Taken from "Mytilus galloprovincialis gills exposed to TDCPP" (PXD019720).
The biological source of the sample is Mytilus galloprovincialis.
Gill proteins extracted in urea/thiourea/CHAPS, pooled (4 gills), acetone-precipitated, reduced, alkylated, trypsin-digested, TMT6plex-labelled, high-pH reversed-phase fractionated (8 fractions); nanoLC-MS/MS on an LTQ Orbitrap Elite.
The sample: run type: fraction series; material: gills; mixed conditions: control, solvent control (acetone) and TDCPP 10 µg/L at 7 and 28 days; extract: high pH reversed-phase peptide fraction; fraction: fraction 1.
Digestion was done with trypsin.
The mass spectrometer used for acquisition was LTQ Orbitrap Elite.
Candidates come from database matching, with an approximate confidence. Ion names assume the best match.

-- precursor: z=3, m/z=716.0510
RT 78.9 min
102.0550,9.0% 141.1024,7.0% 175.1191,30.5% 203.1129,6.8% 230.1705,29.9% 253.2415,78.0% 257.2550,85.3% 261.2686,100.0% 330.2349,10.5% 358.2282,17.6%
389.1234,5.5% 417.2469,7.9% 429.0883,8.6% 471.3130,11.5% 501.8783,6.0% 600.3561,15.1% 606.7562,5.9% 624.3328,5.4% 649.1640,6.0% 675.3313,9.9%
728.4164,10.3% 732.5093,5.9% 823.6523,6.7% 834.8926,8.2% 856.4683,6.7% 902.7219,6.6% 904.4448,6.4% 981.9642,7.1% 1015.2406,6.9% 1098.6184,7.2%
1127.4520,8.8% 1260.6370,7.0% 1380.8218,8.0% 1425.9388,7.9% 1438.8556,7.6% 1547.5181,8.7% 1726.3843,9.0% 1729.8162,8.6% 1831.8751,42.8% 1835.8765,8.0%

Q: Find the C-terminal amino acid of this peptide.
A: It is arginine (R).

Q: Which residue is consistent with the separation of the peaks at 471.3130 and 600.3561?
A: With a residue mass of 129.0426, glutamate (E) matches the gap of 129.0431.

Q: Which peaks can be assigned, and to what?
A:
  175.1191 y1+
  417.2469 y3+
  675.3313 y5+
  358.2282 b1+
  471.3130 b2+
  600.3561 b3+
  728.4164 b4+
  856.4683 b5+
  330.2349 a1+
  102.0550 imm E
  230.1705 cleaved tag

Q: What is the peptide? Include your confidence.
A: (tmt)-QIEQQK(tmt)EEEELER [99%]

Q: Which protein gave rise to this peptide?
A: FAS-associated factor 2 (MGAL_10B071324, A0A8B6F1Y8), residues 321 to 333 (other genes whose proteins hold it: 1).

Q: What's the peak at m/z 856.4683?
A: You are looking at b5+ at m/z 856.4683, which corresponds to the first 5 residues (QIEQQ), charge 1+.

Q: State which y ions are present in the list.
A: y1, y3 and y5.